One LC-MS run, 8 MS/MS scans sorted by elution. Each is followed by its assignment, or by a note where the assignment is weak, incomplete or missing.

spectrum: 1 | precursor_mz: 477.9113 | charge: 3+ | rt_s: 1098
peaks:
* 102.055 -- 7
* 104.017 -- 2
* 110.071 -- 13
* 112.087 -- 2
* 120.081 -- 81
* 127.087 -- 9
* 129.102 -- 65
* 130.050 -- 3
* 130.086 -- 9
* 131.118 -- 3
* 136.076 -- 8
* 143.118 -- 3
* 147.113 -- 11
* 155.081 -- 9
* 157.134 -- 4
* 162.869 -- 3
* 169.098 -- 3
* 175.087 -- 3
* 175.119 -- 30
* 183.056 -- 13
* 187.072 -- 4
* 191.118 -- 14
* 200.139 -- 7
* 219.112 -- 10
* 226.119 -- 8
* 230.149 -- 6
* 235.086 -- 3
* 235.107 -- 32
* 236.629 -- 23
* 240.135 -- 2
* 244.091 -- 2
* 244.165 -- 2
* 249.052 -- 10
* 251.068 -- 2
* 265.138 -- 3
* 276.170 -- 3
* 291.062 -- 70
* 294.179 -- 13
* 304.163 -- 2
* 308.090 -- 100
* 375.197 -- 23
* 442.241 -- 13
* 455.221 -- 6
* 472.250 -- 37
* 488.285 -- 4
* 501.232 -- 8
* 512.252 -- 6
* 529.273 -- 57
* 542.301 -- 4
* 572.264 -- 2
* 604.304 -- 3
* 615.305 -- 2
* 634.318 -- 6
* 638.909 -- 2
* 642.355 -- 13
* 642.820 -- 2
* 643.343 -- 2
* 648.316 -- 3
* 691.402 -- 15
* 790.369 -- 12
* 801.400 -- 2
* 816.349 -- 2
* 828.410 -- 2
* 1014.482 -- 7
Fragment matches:
ion	m/z
E immonium	102.055
R-NH3 immonium	112.087
F immonium	120.081
int(GP-CO)	127.087
int(GP)	155.081
int(PA)	169.098
y1	175.119
int(GE)	187.072
a2	191.118
int(AK)	200.139
b2	219.112
int(GPA)	226.119
y4++	236.629
int(GEG)	244.091
y5++	265.138
y2	304.163
y3	375.197
y4-NH3	455.221
y4	472.250
y5-NH3	512.252
y5	529.273
b6	604.304
y13-NH3++	634.318
y6	642.355
y13++	642.820
b8	790.369
y8	828.410
y10	1014.482
Best candidate: FAAKGEGQ(deam)LGPAER
Reliability: 0.98
Chemical formula: C62H98N18O21; Theoretical neutral mass: 1430.7154 Da; Precursor error: -2.3 ppm; Neutral mass: 1430.712 Da; Stretches of unproven order: A3-K4, G5-E6, G7-Q8

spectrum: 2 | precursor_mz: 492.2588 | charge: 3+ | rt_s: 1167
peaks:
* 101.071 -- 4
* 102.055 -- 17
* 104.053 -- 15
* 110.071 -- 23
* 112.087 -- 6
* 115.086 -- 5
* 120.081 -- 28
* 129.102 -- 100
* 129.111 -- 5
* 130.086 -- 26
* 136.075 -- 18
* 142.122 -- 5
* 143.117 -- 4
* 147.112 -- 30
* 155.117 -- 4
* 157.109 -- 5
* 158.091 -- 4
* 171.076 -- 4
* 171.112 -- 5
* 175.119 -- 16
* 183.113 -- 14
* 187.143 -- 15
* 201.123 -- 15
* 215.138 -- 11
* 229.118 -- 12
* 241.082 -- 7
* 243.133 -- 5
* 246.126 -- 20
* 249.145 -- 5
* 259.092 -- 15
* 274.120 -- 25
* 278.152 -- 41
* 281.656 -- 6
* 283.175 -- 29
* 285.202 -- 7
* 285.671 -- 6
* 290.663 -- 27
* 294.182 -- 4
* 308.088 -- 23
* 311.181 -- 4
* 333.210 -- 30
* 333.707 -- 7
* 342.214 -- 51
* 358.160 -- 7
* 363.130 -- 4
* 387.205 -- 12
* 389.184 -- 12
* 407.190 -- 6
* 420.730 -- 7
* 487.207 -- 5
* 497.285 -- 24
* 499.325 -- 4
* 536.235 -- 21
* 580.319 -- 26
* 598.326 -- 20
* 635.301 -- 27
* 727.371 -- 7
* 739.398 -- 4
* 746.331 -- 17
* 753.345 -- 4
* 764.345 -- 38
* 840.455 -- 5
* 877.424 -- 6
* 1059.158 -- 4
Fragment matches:
ion	m/z
E immonium	102.055
M immonium	104.053
R-NH3 immonium	112.087
y1-H2O	129.102
a1	129.111
y1-NH3	130.086
y1	147.112
b4++	249.145
y2	278.152
b2	285.202
b5-H2O++	290.663
int(EVQ(deam))	358.160
y3-H2O	389.184
y3	407.190
b7++	420.730
b4	497.285
y4	536.235
b5-H2O	580.319
b5	598.326
y5	635.301
y6-H2O	746.331
y6	764.345
b7	840.455
y7	877.424
Best candidate: RKPDTIEVQ(deam)Q(deam)MK
Reliability: 0.99
Chemical formula: C62H107N17O22S; Theoretical neutral mass: 1473.7497 Da; Precursor error: +3.3 ppm; Neutral mass: 1473.755 Da; Stretches of unproven order: R1-K2, P3-D4

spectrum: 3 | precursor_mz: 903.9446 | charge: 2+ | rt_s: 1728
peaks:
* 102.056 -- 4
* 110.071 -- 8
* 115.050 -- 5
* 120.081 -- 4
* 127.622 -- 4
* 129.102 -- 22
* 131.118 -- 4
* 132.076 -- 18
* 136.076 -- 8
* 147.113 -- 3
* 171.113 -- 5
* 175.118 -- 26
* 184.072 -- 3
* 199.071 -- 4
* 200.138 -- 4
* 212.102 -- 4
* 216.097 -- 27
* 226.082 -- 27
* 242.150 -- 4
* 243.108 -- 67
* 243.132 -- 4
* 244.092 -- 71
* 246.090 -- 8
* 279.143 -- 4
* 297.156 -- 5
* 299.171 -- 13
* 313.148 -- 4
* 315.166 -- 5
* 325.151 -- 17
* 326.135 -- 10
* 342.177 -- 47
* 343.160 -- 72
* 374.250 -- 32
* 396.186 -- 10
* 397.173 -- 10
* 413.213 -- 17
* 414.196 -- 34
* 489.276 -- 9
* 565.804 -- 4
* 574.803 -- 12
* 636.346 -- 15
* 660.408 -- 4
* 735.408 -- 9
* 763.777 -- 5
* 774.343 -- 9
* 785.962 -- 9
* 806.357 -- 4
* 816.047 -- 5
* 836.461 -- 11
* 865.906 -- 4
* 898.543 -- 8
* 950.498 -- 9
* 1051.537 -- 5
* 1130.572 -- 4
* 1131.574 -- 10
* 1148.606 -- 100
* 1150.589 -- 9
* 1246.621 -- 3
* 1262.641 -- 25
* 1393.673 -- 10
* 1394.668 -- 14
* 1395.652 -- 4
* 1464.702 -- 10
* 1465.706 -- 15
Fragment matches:
ion	m/z
F immonium	120.081
int(VA)	171.113
y1	175.118
int(AK)	200.138
int(NP)	212.102
a2	216.097
b2-H2O	226.082
b2	244.092
int(MN)	246.090
int(NPT)	313.148
a3	315.166
b3-H2O	325.151
b3-NH3	326.135
b3	343.160
y3	374.250
b4-H2O	396.186
b4-NH3	397.173
b4	414.196
y4	489.276
y10-H2O++	565.804
y10++	574.803
y5	636.346
y6	735.408
y7	836.461
y8	950.498
y9	1051.537
y10-NH3	1131.574
y10	1148.606
y11	1262.641
y12	1393.673
y12 isotope	1394.668
y13	1464.702
y13 isotope	1465.706
Best candidate: NQ(deam)VAMNPTNTVFDAKR
Reliability: 0.35
Other contenders: NQVAMN(deam)PTNTVFDAKR (0.25); NQVAMNPTNTVFDAKR at M+1 (0.05); N(deam)QVAMNPTNTVFDAKR (0.05)
Neutral mass: 1805.875 Da

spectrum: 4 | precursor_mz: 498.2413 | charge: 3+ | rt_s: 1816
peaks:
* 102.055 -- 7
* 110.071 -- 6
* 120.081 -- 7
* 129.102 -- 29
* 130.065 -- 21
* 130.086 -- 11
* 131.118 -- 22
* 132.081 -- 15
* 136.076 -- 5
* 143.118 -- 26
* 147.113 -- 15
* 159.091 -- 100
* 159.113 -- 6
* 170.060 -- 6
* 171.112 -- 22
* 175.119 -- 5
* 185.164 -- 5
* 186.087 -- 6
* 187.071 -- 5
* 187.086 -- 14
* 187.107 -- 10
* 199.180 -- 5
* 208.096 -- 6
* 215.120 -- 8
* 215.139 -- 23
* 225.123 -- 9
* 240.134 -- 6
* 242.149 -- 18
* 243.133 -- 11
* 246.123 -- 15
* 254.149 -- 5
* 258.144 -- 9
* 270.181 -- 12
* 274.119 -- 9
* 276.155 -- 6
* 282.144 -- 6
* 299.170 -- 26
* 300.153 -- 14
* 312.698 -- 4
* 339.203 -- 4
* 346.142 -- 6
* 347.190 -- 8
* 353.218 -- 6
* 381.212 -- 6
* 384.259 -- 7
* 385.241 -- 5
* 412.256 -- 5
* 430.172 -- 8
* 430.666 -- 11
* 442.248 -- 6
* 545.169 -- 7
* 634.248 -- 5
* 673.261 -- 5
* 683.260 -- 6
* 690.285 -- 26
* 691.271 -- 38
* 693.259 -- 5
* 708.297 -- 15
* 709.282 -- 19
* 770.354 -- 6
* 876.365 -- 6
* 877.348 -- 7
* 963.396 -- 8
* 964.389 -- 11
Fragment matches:
ion	m/z
y1-H2O	129.102
y1-NH3	130.086
int(GI-CO)	143.118
y1	147.113
W immonium	159.091
int(VS-CO)	159.113
int(GI)	171.112
int(QG)	186.087
int(VS)	187.107
b2-NH3	225.123
b2	242.149
int(SW-CO)	246.123
y2-H2O	258.144
int(GIV)	270.181
int(SW)	274.119
y2	276.155
b3-NH3	282.144
b3	299.170
y7-NH3++	346.142
y3	347.190
a4	384.259
b4	412.256
y6-NH3	634.248
y7-H2O	690.285
y7-NH3	691.271
y7	708.297
y8-H2O	876.365
y8-NH3	877.348
y9-H2O	963.396
y9-NH3	964.389
Best candidate: LQGIVSWGSGC(cam)AQ(deam)K at M+1
Reliability: 0.60
Neutral mass: 1491.702 Da (M+1 peak)

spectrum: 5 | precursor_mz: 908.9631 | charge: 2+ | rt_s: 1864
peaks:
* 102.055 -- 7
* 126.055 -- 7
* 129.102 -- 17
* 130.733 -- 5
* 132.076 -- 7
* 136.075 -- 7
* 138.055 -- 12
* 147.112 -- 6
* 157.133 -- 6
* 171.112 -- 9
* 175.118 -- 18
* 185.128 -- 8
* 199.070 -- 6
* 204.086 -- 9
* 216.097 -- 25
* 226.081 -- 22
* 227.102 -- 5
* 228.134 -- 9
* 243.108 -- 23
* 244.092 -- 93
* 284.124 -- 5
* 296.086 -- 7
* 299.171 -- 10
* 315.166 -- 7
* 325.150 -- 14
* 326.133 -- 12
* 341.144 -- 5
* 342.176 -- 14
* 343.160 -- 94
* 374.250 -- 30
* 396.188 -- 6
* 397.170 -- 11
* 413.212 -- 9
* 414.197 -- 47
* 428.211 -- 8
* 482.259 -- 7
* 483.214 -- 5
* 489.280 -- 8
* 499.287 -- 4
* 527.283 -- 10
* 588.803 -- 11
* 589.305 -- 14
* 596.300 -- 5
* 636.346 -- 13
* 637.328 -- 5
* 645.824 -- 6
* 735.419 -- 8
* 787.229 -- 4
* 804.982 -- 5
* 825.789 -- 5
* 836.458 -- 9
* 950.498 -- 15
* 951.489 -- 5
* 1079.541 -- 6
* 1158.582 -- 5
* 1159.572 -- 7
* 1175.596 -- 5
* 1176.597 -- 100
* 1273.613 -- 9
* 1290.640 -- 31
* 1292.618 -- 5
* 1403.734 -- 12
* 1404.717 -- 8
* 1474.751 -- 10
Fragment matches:
ion	m/z
int(AL-CO)	157.133
int(VA)	171.112
y1	175.118
int(AL)	185.128
a2	216.097
b2-H2O	226.081
int(PQ(deam))	227.102
int(LN)	228.134
b2	244.092
int(ALN)	299.171
a3	315.166
b3-H2O	325.150
b3-NH3	326.133
int(NPQ(deam))	341.144
b3	343.160
y3	374.250
b4-H2O	396.188
b4-NH3	397.170
b4	414.197
y4	489.280
a5	499.287
b5	527.283
y10++	588.803
y10++ isotope	589.305
y5	636.346
y11++	645.824
y6	735.419
y7	836.458
y8	950.498
y9	1079.541
y10-H2O	1158.582
y10-NH3	1159.572
y10	1176.597
y11-NH3	1273.613
y11	1290.640
y12	1403.734
y13	1474.751
Best candidate: NQ(deam)VALNPQ(deam)NTVFDAKR
Reliability: 0.70
Other contenders: NQ(deam)VALNPQN(deam)TVFDAKR (0.15); N(deam)QVALNPQ(deam)NTVFDAKR (0.10)
Localization is not certain.
Neutral mass: 1815.912 Da

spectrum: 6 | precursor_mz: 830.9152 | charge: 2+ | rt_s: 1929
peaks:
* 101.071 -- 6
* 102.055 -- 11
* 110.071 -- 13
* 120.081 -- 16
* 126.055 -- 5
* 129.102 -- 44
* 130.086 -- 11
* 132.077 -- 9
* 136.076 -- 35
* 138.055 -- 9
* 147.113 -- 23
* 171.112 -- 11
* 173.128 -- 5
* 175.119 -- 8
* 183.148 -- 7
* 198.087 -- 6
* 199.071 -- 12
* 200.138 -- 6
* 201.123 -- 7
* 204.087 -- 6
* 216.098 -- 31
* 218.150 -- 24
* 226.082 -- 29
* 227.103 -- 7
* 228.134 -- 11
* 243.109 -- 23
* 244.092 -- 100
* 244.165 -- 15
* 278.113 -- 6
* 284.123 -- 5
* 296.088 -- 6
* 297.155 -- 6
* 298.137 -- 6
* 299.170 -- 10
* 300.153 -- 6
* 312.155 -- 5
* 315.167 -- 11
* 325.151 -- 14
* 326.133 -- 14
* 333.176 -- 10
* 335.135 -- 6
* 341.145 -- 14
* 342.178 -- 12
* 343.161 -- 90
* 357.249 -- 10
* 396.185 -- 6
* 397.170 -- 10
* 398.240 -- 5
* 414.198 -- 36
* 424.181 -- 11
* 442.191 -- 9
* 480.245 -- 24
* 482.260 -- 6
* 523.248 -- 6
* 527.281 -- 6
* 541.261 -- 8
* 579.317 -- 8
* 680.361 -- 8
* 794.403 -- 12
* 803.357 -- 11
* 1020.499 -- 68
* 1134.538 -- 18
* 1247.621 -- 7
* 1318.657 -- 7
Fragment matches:
ion	m/z
F immonium	120.081
y1-H2O	129.102
y1-NH3	130.086
y1	147.113
int(VA)	171.112
y2-H2O	200.138
y2-NH3	201.123
a2	216.098
y2	218.150
b2-H2O	226.082
int(PQ(deam))	227.103
int(LN)	228.134
b2	244.092
int(ALN)	299.170
int(Q(deam)VA)	300.153
a3	315.167
b3-H2O	325.151
b3-NH3	326.133
y3	333.176
int(NPQ(deam))	341.145
b3	343.161
b4-H2O	396.185
b4-NH3	397.170
int(VALN)	398.240
b4	414.198
int(PQ(deam)NT)	442.191
y4	480.245
b5	527.281
int(PQ(deam)NTV)	541.261
y5	579.317
y6	680.361
y7	794.403
y9	1020.499
y10	1134.538
y11	1247.621
y12	1318.657
Best candidate: NQ(deam)VALNPQ(deam)NTVFDAK
Reliability: 0.70
Other contenders: N(deam)QVALNPQ(deam)NTVFDAK (0.25)
Localization is not certain.
Neutral mass: 1659.816 Da

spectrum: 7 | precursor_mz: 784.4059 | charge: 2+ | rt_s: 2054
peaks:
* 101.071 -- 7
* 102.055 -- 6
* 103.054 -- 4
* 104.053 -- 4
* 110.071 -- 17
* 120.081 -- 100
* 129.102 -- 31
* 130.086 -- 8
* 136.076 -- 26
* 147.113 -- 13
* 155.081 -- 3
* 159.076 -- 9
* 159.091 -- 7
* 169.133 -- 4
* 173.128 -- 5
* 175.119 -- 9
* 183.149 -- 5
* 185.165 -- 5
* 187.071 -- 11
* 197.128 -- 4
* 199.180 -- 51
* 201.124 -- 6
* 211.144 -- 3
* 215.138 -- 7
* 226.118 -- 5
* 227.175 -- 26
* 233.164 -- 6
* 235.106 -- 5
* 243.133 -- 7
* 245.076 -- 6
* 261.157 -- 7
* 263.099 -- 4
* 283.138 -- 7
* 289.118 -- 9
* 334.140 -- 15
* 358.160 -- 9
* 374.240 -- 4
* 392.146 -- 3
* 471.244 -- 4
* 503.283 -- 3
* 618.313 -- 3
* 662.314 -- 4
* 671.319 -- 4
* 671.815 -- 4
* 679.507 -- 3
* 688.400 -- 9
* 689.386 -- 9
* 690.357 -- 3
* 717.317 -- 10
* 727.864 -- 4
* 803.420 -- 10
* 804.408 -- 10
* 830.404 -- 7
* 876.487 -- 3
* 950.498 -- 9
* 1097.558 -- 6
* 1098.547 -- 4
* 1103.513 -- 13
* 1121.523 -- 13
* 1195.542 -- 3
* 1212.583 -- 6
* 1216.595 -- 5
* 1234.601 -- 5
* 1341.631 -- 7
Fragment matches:
ion	m/z
E immonium	102.055
F immonium	120.081
y1-H2O	129.102
y1-NH3	130.086
y1	147.113
a2	199.180
int(LQ(deam)-CO)	215.138
b2	227.175
int(LQ(deam))	243.133
int(Q(deam)D)	245.076
y2	261.157
int(LQ(deam)D)	358.160
y3	374.240
int(Q(deam)DF)	392.146
b4	471.244
y4	503.283
b5	618.313
y11-H2O++	662.314
y11++	671.319
y11++ isotope	671.815
y6	688.400
y12++	727.864
y7	803.420
y8	950.498
y9	1097.558
y10	1212.583
y11	1341.631
Best candidate: LLQ(deam)DFFN(deam)GKELNK
Reliability: 0.99
Chemical formula: C72H110N16O23; Theoretical neutral mass: 1566.7930 Da; Precursor error: +2.7 ppm; Neutral mass: 1566.797 Da; Stretches of unproven order: G8-K9

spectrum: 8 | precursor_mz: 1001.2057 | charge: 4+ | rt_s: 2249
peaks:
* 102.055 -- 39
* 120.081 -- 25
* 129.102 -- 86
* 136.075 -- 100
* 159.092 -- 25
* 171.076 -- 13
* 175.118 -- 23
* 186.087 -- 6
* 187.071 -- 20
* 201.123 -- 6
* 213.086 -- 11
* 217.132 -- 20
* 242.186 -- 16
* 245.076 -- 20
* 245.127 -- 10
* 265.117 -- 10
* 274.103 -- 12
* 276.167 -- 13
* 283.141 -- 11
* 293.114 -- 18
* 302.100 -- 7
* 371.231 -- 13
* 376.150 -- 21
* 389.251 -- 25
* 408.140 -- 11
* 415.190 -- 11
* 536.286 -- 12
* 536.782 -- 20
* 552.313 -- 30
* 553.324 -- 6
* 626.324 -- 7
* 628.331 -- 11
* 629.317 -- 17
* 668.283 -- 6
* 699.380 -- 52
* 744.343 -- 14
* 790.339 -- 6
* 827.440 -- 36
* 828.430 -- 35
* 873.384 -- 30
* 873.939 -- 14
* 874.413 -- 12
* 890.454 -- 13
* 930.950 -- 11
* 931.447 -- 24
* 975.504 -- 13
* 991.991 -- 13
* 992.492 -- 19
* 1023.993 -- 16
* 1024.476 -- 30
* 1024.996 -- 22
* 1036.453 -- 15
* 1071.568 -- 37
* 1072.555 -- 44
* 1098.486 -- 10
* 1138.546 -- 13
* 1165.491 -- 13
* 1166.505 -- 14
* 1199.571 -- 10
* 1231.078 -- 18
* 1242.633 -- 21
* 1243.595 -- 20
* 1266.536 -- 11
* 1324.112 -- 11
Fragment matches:
ion	m/z
E immonium	102.055
F immonium	120.081
Y immonium	136.075
W immonium	159.092
y1	175.118
int(GQ)	186.087
int(GE)	187.071
int(N(deam)P)	213.086
int(PF-CO)	217.132
b2	242.186
int(ED)	245.076
int(PF)	245.127
int(EY-CO)	265.117
int(SGE)	274.103
y2	276.167
int(EY)	293.114
b3	371.231
y3	389.251
int(DEY)	408.140
y8++	536.286
y4	552.313
b5	629.317
b11-H2O++	668.283
y5	699.380
b6	744.343
y6	827.440
b7	873.384
y14++	873.939
y15++	931.447
y16++	1024.476
b8	1036.453
y8	1071.568
y18++	1138.546
b9	1165.491
y20++	1231.078
y10	1243.595
b10	1266.536
y22++	1324.112
Best candidate: LKEEEDEYETSGEGQDIWDM(ox)LDKGN(deam)PFQFYLTR at M+2
Reliability: 0.65
Other contenders: LKEEEDEYETSGEGQDIWDM(ox)LDKGNPFQ(deam)FYLTR at M+2 (0.15); LKEEEDEYETSGEGQ(deam)DIWDM(ox)LDKGNPFQFYLTR at M+2 (0.10)
Neutral mass: 4000.794 Da (M+2 peak)

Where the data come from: The sample derives from Homo sapiens. Digestion enzyme: trypsin. MS instrument: Q Exactive | fragmentation: HCD.